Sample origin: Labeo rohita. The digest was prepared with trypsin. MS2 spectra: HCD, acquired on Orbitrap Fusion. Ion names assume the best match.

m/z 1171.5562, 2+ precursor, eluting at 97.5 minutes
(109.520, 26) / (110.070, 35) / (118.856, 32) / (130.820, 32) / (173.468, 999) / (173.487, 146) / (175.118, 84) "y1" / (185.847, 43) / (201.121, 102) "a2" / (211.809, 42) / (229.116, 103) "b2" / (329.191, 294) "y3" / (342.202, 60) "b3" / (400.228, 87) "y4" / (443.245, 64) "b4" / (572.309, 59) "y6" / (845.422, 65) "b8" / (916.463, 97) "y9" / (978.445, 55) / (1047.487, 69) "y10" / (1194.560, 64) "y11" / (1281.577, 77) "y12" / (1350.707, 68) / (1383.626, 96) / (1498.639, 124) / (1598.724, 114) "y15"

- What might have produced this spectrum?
  - DLITSDVTDTSFMASWTAAPGR - confident